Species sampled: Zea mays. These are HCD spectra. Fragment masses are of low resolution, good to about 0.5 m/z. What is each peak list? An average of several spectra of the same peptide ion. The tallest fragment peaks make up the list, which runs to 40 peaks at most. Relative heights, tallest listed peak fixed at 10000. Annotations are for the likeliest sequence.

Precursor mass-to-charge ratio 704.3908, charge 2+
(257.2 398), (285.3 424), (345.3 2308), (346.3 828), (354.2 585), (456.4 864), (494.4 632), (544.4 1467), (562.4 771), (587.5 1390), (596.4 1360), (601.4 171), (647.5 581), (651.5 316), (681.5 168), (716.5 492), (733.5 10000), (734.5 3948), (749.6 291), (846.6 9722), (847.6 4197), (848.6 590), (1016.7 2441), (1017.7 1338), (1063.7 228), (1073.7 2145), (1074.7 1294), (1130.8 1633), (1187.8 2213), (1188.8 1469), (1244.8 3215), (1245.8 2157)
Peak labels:
| m/z | ion |
|---|---|
| 345.3 | y3 |
| 456.4 | y4-NH3 |
| 544.4 | b7-H2O |
| 562.4 | b7 |
| 647.5 | a8 |
| 716.5 | y6-NH3 |
| 733.5 | y6 |
| 734.5 | y6 iso1 |
| 846.6 | y7 |
| 847.6 | y7 iso1 |
| 1016.7 | y9 |
| 1017.7 | y9 iso1 |
| 1063.7 | b11 |
| 1073.7 | y10 |
| 1074.7 | y10 iso1 |
| 1130.8 | y11 |
| 1187.8 | y12 |
| 1188.8 | y12 iso1 |
| 1244.8 | y13 |
| 1245.8 | y13 iso1 |
What it could be:
#1 YGGGGGLLFLQLGR (0.99)
PTMs: none | Elemental formula: C65H102N18O17 | Calculated mass: 1406.7670 Da | Residues the ladder does not order: G6-L7, F9-Q11, L12-R14